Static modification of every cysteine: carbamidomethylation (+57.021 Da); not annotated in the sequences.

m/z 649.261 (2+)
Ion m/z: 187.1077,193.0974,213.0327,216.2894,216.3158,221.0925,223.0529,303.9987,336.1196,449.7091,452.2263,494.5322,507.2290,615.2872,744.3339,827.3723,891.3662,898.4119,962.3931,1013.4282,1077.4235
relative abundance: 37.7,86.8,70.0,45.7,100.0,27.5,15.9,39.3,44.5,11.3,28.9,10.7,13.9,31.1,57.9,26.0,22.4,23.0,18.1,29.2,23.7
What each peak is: 193.0974 a(2), 221.0925 b(2), 336.1196 b(3), 452.2263 y(3), 615.2872 y(4), 744.3339 y(5), 827.3723 y(6)-CH4SO, 891.3662 y(6), 898.4119 y(7)-CH4SO, 962.3931 y(7), 1013.4282 y(8)-CH4SO, 1077.4235 y(8)
Putative peptide: GYDAM[+15.9949]EYYNR
Match probability: 99%
Not ruled out: none
Chemical formula: C56H76N14O20S
Matched intensity: 55%
Backbone bonds with an ion: 6 of 9
From protein: Phosphorylase, glycogen, muscle b isoform X1 (pygmb, A0AC58FYK6)
Protein's organism: Danio rerio
Residues the ladder does not order: G1-Y2, Y8-R10

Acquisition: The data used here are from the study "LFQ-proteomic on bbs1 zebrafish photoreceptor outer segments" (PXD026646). Sample source (organism): Danio rerio. Recorded for this sample: material: photoreceptor outer segments (retina); genotype: wild type sibling; time: adult, 5 months; extract: sucrose gradient enriched outer segments. Digestion was done with trypsin. Instrument = Q Exactive HF; fragmentation = HCD.